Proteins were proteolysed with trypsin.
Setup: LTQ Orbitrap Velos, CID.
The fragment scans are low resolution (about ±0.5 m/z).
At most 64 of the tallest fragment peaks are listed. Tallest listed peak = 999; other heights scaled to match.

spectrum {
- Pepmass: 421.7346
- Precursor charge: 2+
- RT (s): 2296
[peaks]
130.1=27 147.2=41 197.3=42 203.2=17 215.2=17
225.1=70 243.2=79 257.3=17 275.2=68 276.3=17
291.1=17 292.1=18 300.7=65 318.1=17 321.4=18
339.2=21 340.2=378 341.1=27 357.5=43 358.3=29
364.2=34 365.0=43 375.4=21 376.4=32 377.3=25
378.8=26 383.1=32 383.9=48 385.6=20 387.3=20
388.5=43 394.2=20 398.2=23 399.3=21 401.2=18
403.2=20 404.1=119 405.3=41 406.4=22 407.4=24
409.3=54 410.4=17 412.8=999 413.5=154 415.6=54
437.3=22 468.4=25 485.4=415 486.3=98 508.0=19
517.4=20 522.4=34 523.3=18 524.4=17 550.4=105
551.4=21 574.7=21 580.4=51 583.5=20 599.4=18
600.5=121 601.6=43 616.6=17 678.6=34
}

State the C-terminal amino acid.
Lysine, symbol K.

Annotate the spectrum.
147.2 = y1, 275.2 = y2, 388.5 = y3, 485.4 = y4, 600.5 = y5, 243.2 = b2, 225.1 = b2-H2O, 340.2 = b3-H2O, 437.3 = b4-H2O, 550.4 = b5-H2O, 412.8 = precursor-H2O^2+, 486.3 = y4 M+1, 551.4 = b5-H2O M+1, 601.6 = y5 M+1

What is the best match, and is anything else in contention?
ELDPIQK - 90%; alternatively QDLELPK - 5%

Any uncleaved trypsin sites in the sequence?
No, none.

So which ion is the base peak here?
You are looking at precursor-H2O^2+ at m/z 412.8, which corresponds to the whole peptide after loss of water.

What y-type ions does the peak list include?
y1, y2, y3, y4 and y5.